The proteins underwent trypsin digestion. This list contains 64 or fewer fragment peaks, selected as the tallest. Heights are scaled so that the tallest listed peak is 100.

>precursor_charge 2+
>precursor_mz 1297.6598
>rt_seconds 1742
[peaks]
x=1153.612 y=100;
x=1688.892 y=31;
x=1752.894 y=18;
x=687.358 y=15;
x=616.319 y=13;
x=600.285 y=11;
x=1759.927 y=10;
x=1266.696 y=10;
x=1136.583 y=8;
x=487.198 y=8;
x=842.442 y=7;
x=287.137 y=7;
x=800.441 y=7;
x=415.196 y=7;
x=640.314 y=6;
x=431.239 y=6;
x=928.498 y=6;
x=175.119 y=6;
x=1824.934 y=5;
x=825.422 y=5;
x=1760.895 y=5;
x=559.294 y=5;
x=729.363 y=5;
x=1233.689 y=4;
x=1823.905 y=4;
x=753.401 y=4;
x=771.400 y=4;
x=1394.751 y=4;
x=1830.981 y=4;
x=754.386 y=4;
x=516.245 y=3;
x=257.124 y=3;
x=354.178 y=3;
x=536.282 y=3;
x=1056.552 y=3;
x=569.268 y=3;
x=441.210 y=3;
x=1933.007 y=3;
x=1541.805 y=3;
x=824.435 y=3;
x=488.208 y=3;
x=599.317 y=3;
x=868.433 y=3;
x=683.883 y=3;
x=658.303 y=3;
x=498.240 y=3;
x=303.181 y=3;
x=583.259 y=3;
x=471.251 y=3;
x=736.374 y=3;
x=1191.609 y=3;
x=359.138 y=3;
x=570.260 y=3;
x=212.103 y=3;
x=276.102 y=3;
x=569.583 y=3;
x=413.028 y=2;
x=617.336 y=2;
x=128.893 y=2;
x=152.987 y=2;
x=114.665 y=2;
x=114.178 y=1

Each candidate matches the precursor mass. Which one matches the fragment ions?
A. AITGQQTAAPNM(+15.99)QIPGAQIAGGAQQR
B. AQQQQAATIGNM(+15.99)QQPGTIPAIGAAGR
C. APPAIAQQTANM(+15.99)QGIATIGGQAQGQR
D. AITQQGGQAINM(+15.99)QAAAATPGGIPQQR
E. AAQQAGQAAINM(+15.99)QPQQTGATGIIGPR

A. Matched b and y ion counts: 19 for A, 3 for B, 4 for C, 4 for D and 1 for E.

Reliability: 99%
Assignments: 1153.61 is y12 | 1688.89 is y17-CH4SO | 1752.89 is y17 | 687.36 is y7 | 616.32 is y6 | 600.29 is internal PNM(+15.99)QI | 1759.93 is y18-CH4SO | 1266.70 is y13 | 1136.58 is y12-NH3 | 487.20 is internal PNM(+15.99)Q | 842.44 is b9 | 287.14 is internal TGQ | 800.44 is y8 | 415.20 is internal TGQQ | 431.24 is y3 | 928.50 is y9 | 175.12 is y1 | 825.42 is b9-NH3 | 559.29 is y5 | 1823.91 is y18 | 753.40 is b8-H2O | 771.40 is b8 | 1394.75 is y14 | 754.39 is b8-NH3 | 257.12 is internal QQ | 354.18 is internal AAPN | 1056.55 is y11 | 1541.81 is y15 | 824.44 is b9-H2O | 599.32 is b6 | 868.43 is y17-NH3++ | 303.18 is y2 | 471.25 is b5 | 359.14 is internal PNM(+15.99) | 212.10 is internal PN | 276.10 is internal M(+15.99)Q